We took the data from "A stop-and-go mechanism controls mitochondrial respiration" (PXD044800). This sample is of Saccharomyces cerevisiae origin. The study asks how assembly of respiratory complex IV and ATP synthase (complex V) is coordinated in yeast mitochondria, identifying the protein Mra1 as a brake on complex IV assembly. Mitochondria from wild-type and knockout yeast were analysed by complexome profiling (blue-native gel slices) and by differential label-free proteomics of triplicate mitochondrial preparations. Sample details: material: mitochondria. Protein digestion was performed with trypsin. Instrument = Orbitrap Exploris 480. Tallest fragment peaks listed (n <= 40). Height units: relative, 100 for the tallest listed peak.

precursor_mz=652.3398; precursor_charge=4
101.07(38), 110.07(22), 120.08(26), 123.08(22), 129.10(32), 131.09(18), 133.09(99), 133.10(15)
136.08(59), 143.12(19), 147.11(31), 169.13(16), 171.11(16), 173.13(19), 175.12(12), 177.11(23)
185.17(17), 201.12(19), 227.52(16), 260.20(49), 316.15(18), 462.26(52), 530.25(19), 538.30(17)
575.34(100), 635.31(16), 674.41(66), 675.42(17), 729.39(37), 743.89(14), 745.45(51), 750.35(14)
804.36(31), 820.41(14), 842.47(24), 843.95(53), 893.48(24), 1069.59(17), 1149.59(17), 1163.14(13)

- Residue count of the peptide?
  Its length is 25 residues.

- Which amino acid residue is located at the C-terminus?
  That is lysine (K).

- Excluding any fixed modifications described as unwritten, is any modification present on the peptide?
  Modifications to report: none.

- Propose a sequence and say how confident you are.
  LSQNSYGAVTVTHVDTSTAVLSDLK
Confidence in the match: confident

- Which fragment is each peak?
  y1	147.11
y2	260.20
y4	462.26
y5	575.34
y6	674.41
y7	745.45
y11	1149.59
y14++	743.89
y16++	843.95
y17++	893.48
b2	201.12
b5	530.25
b7	750.35
y1-H2O	129.10
b8-NH3	804.36
a2	173.13
AV-CO internal	143.12
AV internal	171.11
VDT internal	316.15
imm(Q)	101.07
imm(H)	110.07
imm(Y)	136.08

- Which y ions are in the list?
  y1, y2, y4, y5, y6, y7, y11, y14, y16 and y17.

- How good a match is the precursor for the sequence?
  Using the theoretical m/z of 652.3382, one obtains an error of +2.5 ppm.

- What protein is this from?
  Alanine--glyoxylate aminotransferase 1 (AGX1, P43567), residues 133 to 157.